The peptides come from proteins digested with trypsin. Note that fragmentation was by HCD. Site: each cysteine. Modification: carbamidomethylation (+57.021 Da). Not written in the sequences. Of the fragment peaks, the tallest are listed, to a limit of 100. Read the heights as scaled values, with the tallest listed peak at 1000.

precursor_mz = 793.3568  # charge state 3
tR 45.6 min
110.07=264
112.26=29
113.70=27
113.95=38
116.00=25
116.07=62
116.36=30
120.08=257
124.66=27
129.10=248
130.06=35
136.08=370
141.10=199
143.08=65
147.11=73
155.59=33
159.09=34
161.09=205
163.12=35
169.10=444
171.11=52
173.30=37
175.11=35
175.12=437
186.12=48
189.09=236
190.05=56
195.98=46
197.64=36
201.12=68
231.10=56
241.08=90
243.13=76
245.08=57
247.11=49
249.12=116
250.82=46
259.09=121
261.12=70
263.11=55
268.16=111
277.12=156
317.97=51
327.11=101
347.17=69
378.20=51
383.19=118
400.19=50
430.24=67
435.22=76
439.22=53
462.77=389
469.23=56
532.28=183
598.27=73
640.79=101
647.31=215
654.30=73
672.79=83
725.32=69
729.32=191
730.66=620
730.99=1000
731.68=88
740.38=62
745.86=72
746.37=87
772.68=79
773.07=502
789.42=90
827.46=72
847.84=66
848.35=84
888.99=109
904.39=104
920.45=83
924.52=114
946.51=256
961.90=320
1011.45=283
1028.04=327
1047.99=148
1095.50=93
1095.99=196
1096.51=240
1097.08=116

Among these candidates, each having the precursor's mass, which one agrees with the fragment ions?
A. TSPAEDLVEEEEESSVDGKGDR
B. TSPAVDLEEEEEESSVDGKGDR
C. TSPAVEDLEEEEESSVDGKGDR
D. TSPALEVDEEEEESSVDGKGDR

B - TSPAVDLEEEEEESSVDGKGDR. Counting the matched b and y ions gives 10 for A, 13 for B, 11 for C and 10 for D.

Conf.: 90%
Peak labels:
  175.12 y1
  347.17 y3
  532.28 y5
  647.31 y6
  746.37 y7
  920.45 y9
  654.30 y12++
  847.84 y15++
  904.39 y16++
  961.90 y17++
  1011.45 y18++
  1095.50 y20++
  730.66 y20+++
  189.09 b2
  161.09 a2
  268.16 int(PAV)
  383.19 int(PAVD)
  730.99 y20+++ iso1